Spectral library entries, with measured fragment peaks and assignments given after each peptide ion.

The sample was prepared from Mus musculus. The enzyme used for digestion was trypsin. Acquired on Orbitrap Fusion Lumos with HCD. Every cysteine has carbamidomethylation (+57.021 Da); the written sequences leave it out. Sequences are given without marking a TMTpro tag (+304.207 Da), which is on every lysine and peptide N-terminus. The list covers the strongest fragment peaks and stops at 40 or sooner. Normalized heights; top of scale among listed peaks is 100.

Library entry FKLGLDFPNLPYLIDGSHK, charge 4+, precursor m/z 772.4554
110.07	14	imm H
120.08	21	imm F
178.26	33	?
212.10	22	PN internal
230.17	20	?
233.13	15	PY-CO internal
261.12	17	PY internal
294.69	21	y2++
305.22	16	tag ion
323.23	12	?
325.19	10	PNL internal
366.72	21	y4++
374.21	12	LPY internal
388.29	14	?
424.23	16	y5++
451.32	48	y1
499.34	10	b3++
527.85	13	b4++
545.33	8	?
546.36	10	?
584.39	11	b5++
585.35	12	?
588.38	22	y2
641.40	10	?
641.91	88	b6++
659.44	22	?
667.38	16	y9++
701.44	14	?
715.44	78	b7++
732.43	28	y4
781.47	8	?
792.44	10	?
820.99	100	b9++
847.46	36	y5
863.53	17	?
877.53	45	b10++
960.54	24	y6
1073.63	8	y7
1282.80	10	b6
1333.75	22	y9
Probability correct: 0.99

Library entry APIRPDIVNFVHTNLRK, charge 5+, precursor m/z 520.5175
110.07	26	imm H
120.08	56	imm F
167.06	6	?
213.09	5	PD internal
230.17	7	?
299.06	14	?
301.06	15	?
305.21	15	tag ion
352.22	5	?
358.22	11	y6+++
371.75	5	b4++
376.25	15	b1
388.29	9	?
417.03	6	?
418.30	7	?
442.27	7	?
451.32	12	y1
468.30	22	y5++
477.79	100	b6++
527.83	7	y6-H2O++
528.32	8	y6-NH3++
534.33	52	b7++
536.83	82	y6++
569.87	7	?
583.87	35	b8++
586.37	27	y7++
626.89	11	?
640.35	7	?
640.89	95	b9++
659.90	9	y8++
700.42	23	?
714.42	27	b10++
716.92	12	y9++
722.41	6	?
741.77	12	y16+++
763.96	8	b11++
780.48	5	?
915.53	10	?
916.53	16	?
917.54	17	?
Probability correct: 0.99